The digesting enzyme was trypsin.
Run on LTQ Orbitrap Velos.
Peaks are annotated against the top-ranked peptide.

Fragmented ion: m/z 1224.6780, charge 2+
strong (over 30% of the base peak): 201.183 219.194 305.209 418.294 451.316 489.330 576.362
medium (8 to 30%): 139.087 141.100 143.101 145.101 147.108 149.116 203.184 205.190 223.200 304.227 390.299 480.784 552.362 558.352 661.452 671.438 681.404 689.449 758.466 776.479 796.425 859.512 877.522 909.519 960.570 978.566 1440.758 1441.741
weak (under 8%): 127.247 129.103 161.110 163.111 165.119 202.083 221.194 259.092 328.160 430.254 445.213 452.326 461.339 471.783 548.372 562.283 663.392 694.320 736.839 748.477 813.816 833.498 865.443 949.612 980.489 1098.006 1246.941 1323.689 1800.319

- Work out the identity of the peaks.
  202.083 int. SN, 305.209 tag ion, 328.160 int. NNV, 390.299 a1, 418.294 b1, 451.316 y1, 461.339 a2, 489.330 b2, 548.372 a3, 552.362 y2, 558.352 b3-H2O, 576.362 b3, 661.452 a4, 663.392 y3-H2O, 671.438 b4-H2O, 681.404 y3, 689.449 b4, 748.477 a5, 758.466 b5-H2O, 776.479 b5, 796.425 y4, 859.512 b6-H2O, 877.522 b6, 909.519 y5, 960.570 b7-H2O, 978.566 b7, 1323.689 y9, 1440.758 b11

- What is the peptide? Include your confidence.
  [+304.2054]-LASLSTTFSNNVLDETK[+304.2054] (very high, 99%)

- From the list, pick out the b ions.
  b1, b2, b3, b4, b5, b6, b7 and b11.

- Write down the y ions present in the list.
  y1, y2, y3, y4, y5 and y9.

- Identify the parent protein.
  oligopeptidase A (PTTT1_LOCUS2344, A0A8J9RZ95), residues 174 to 190.